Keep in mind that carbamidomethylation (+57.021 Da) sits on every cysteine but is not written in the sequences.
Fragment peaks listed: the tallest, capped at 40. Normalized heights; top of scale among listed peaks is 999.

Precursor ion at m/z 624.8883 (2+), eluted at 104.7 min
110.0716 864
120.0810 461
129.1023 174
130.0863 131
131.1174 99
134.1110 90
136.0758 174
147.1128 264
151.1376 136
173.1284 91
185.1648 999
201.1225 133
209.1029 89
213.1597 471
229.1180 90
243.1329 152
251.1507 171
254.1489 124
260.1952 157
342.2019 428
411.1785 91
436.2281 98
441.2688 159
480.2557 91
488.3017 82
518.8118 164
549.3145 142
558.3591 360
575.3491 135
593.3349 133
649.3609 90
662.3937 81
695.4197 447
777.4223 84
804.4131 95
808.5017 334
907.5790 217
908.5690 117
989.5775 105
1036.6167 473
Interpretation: VIEVLHGLQLK [99%]
Chemical formula: C58H101N15O15
Calculated monoisotopic mass: 1247.7602 Da
Precursor error: +1.5 ppm
Matched intensity: 74%
Taxon: Homo sapiens
Precursor neutral mass: 1247.762 Da
Stretches of unproven order: G7-Q9
Matched peaks:
110.07: Imm-H
129.10: y1-H2O
130.09: y1-NH3
147.11: y1
185.16: a2
201.12: int. EV-CO
213.16: b2
229.12: int. EV
243.13: int. IE
251.15: int. LH
260.20: y2
342.20: b3
436.23: int. HGLQ
441.27: b4
518.81: y9++
558.36: y5
575.35: y10++
695.42: y6
808.50: y7
907.58: y8
989.58: b9
1036.62: y9

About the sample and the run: Organism of origin: Homo sapiens. Proteins were digested with trypsin. Fragmentation technique: HCD.